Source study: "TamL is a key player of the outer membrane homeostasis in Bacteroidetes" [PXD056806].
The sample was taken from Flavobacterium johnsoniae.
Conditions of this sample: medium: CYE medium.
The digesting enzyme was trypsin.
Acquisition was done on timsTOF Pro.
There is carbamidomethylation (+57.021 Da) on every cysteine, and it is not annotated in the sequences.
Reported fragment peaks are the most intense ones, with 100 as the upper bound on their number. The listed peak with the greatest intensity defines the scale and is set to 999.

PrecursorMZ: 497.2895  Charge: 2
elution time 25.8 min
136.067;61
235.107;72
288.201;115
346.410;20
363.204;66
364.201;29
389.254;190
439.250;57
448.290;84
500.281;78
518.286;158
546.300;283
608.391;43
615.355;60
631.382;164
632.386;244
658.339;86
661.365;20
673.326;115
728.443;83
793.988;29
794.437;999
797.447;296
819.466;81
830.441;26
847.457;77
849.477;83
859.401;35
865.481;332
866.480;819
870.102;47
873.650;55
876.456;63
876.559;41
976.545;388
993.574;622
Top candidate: KAYLETLR 99%
Modifications: none | Theoretical neutral mass: 992.5655 Da | Share of listed intensity explained: 48% | Bonds covered: 7 of 7 | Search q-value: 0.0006 | From protein: Chromosome segregation protein (SAMN05444388_105335, A0A1M5PDV7) | Location: 503-510 | Organism: Flavobacterium johnsoniae | Measured neutral mass: 992.564 Da | Order taken from the database: none
Ions assigned: 288.201 is y2, 363.204 is b3, 389.254 is y3, 500.281 is y4-H2O, 518.286 is y4, 631.382 is y5, 794.437 is y6, 819.466 is b7, 847.457 is y7-H2O, 865.481 is y7, 993.574 is parent